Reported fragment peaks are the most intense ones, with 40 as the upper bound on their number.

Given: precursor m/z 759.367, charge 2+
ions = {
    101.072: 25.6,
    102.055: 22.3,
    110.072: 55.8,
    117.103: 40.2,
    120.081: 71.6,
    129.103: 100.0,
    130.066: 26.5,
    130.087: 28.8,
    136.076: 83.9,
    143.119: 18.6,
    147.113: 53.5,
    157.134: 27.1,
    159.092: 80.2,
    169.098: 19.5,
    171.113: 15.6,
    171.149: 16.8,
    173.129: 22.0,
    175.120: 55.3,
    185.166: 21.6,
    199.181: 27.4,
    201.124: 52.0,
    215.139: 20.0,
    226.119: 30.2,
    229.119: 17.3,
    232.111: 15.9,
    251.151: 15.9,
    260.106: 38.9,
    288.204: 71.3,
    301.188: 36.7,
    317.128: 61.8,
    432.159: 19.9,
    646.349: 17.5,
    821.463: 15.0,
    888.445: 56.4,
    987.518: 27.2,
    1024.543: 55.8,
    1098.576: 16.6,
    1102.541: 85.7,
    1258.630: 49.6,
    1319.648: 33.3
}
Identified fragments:
y1+ +R	175.120
y2+ +L	288.204
y7+	888.445
y8+ +V	987.518
y9+ +D	1102.541
y11+ +GV	1258.630
b2+ +VC(cam)	260.106
b3+ +G	317.128
a2+	232.111
C(cam)GVD internal	432.159
imm. Q	101.072
imm. E	102.055
Proposed sequence: VC(cam)GVDVQS(fo)IEDLR
Certainty: high
Mods: carbamidomethylation on C2 and formylation on S8 | Elemental formula: C62H104N18O24S | Theoretical neutral mass: 1516.7192 Da | Explained intensity: 34% | Bond coverage: 7 of 12 | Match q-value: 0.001 | Precursor neutral mass: 1516.719 Da | Order not shown by the fragments: V1-C2, Q7-D11

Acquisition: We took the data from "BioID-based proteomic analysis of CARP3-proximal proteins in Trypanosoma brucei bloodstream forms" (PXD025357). The biological material was derived from Trypanosoma brucei. Sample details: material: cells; time: bloodstream form. The proteins underwent trypsin digestion. Data acquired on Q Exactive. The software merged each recognised isotope cluster into one peak at charge 1.